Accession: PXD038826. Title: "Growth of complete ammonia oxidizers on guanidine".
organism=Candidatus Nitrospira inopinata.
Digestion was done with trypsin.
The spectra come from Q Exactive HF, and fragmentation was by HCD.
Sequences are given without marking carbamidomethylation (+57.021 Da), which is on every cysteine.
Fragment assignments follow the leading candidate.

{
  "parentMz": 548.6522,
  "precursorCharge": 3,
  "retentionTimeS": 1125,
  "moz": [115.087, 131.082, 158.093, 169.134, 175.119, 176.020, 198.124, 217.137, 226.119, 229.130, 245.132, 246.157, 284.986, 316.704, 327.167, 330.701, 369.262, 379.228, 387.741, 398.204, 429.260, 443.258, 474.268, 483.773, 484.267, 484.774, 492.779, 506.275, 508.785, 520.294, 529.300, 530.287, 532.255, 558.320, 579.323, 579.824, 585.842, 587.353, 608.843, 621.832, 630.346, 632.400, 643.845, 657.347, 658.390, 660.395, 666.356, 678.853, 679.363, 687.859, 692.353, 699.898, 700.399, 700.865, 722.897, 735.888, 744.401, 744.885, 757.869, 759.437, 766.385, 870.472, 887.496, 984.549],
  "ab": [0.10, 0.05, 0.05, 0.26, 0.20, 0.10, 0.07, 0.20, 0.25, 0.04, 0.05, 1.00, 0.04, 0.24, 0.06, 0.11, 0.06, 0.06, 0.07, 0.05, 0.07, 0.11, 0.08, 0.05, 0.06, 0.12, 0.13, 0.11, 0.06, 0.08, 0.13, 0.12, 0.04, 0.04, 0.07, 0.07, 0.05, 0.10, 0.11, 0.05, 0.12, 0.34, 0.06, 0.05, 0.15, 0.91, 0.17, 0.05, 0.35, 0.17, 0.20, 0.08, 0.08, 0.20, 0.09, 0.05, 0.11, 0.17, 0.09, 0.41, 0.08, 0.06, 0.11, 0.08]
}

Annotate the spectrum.
175.119 is y1; 246.157 is y2; 474.268 is y4; 587.353 is y5; 658.390 is y6; 759.437 is y7; 887.496 is y8; 984.549 is y9; 492.779 is y9 2+; 369.262 is b3; 660.395 is b6; 330.701 is b6 2+; 379.228 is b7 2+; 443.258 is b8 2+; 529.300 is b10 2+; 585.842 is b11 2+; 699.898 is b13 2+; 158.093 is y1-NH3; 229.130 is y2-NH3; 870.472 is y8-NH3; 483.773 is y9-H2O 2+; 484.267 is y9-NH3 2+; 484.774 is b9-H2O 2+; 520.294 is b10-H2O 2+; 632.400 is a6; 198.124 is int. PQ-CO; 226.119 is int. PQ; 327.167 is int. PQT; 398.204 is int. PQTA; 700.399 is b13 2+ 13C

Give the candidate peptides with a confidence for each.
IVRGPHPQTAILDAR
Match confidence: 99%

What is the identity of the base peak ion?
Identity of m/z 246.157: y2 - the last 2 residues (AR), charge 1+.

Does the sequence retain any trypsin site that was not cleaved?
missed=1; after R3.

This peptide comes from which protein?
Sulfurtransferase (NITINOP_3274, A0A0S4L015), residues 157 to 171.

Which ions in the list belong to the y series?
y1, y2, y4, y5, y6, y7, y8 and y9.